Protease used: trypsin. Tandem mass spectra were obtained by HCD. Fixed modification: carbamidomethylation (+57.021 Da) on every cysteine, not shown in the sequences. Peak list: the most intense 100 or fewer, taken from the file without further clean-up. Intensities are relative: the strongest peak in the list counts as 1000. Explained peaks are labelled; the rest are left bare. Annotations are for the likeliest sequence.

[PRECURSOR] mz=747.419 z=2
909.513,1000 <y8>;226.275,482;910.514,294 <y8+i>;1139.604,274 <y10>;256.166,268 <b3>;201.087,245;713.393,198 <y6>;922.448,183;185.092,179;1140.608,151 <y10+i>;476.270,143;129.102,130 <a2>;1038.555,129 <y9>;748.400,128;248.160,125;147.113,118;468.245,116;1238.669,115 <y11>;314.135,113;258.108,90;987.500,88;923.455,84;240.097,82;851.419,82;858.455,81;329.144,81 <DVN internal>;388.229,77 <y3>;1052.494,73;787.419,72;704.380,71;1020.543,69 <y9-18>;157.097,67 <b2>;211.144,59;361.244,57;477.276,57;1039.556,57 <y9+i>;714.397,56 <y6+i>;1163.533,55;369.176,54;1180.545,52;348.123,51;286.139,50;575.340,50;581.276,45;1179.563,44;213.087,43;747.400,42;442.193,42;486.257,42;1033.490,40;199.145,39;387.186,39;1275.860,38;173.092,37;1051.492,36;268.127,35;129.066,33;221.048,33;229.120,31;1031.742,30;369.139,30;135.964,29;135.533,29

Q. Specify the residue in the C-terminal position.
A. That is arginine (R).

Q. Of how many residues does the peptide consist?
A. Residues: 14.

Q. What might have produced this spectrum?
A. GVVVTEPVPIDVNR
ID confidence: 0.99

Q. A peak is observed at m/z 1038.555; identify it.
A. The peak at m/z 1038.555 comes from y9, that is, the last 9 residues (EPVPIDVNR), charge 1+.

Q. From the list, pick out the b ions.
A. b2 and b3.

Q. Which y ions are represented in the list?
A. y3, y6, y8, y9, y10 and y11.